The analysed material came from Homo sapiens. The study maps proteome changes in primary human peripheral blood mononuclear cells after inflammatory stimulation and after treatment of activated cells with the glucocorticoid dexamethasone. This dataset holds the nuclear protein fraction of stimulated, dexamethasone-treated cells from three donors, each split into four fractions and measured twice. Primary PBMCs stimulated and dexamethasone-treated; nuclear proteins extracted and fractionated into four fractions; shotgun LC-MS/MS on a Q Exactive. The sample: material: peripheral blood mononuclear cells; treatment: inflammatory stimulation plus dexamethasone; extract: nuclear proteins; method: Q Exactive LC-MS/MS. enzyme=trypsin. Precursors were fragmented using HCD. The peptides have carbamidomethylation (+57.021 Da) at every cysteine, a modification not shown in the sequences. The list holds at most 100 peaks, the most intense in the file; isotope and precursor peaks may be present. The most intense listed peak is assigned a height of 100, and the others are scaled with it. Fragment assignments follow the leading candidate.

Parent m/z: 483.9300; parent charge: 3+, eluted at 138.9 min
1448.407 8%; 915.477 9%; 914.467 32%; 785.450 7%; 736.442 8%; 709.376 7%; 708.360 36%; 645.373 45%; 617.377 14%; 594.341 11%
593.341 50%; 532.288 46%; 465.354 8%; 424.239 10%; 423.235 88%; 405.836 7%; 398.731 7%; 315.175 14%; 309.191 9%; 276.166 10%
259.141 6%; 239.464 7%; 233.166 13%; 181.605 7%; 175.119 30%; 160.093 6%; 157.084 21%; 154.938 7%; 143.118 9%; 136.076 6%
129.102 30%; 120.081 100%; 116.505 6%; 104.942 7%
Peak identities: {"120.08": "imm(F)", "175.12": "y1", "233.17": "a2", "259.14": "y2-NH3", "276.17": "y2", "423.24": "y3", "424.24": "y3 isotope", "532.29": "b4", "593.34": "y5", "594.34": "y5 isotope", "617.38": "a5", "645.37": "b5", "708.36": "y6", "914.47": "b8", "915.48": "b8 isotope"}
Proposed sequence: FLRDLPDGLFTR (prob. 90%)
Precursor error: -6.5 ppm; Cleavages seen: 8 of 11; Taxon: Homo sapiens; Residues whose order the peaks leave open: F1-D4